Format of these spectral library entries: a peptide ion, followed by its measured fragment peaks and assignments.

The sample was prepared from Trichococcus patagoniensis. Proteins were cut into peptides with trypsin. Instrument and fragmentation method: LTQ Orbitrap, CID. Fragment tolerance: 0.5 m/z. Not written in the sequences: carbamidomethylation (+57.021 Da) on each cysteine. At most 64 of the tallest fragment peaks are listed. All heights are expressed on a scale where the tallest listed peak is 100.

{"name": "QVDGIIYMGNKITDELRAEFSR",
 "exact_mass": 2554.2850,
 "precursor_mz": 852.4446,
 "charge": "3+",
 "peak_list": {"965.72": [100, "y16++"], "1022.65": 64, "1021.88": [56, "y17++"], "840.72": 37, "1164.58": [33, "y20++"], "884.11": [31, "y15++"], "1165.20": 30, "1107.39": [24, "y19++"], "738.47": [22, "y19+++"], "818.48": [21, "y14++"], "504.34": [15, "y8++"], "608.19": [12, "b6-H2O"], "841.52": 12, "609.18": 11, "495.17": [11, "b5-H2O"], "776.93": [10, "y20+++"], "439.88": [9, "y7++"], "467.80": 8, "496.21": 8, "1078.26": 8, "739.18": 7, "382.78": 7, "1065.17": 6, "809.91": 6, "1079.17": 6, "644.23": 6, "1531.62": 5, "681.56": 5, "842.61": 5, "956.77": 5, "771.48": [5, "b7-H2O"], "1155.89": 4, "819.51": 4, "1106.50": 4, "505.16": 4, "827.07": 4, "1013.85": 4, "682.37": 4, "1036.06": 3, "1182.55": 3, "613.09": 3, "512.91": 3, "1023.47": 3, "733.08": [3, "y12++"], "1532.55": 3, "719.47": 3, "834.24": 3, "966.80": 3, "1146.86": 3, "668.55": 3, "907.69": 2, "1530.45": 2, "777.82": 2, "835.42": 2, "1661.71": 2, "724.16": 2, "1191.94": 2, "409.34": [2, "y3"], "741.49": 2, "894.28": 2, "823.46": 2, "1111.50": 2, "772.25": 2, "762.40": 2}}
Chance of being right: 0.99

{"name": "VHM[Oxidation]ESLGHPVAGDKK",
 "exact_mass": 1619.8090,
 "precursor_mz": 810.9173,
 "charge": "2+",
 "peak_list": {"778.76": 100, "1346.37": [22, "b13"], "907.19": [19, "b8"], "779.38": 18, "714.31": [15, "y7"], "692.79": [15, "y13++"], "738.01": [14, "b14++"], "801.82": [12, "parent-H2O++"], "770.18": [12, "b7"], "761.18": [12, "y14++"], "793.22": 10, "799.27": 10, "1347.33": [8, "b13 M+1"], "796.20": 7, "908.34": 7, "1108.54": [7, "y11"], "713.33": [7, "b6"], "746.78": 6, "661.02": 6, "1282.12": 5, "912.77": 5, "851.25": [5, "y8"], "275.14": [5, "y2"], "843.18": 5, "789.12": 5, "1238.03": 4, "729.38": 4, "1320.55": 4, "673.92": 4, "518.33": [4, "y5"], "931.51": 3, "1301.57": 3, "628.81": 3, "991.55": 3, "885.65": 3, "1103.19": [3, "b10"], "792.39": 3, "705.73": 3, "974.87": 3, "693.60": 3, "1174.53": [3, "b11"], "1109.76": 3, "752.26": 3, "1110.62": 3, "1107.94": 3, "697.13": 3, "683.49": 3, "863.39": 2, "922.70": 2, "786.57": 2, "649.67": 2, "715.03": 2, "706.38": 2, "1384.28": 2, "1011.89": 2, "688.38": 2, "802.65": 2, "1302.90": 2, "825.78": 2, "780.21": 2, "641.33": 2, "720.18": 2, "526.68": 2, "695.63": 2}}
Chance of being right: 0.99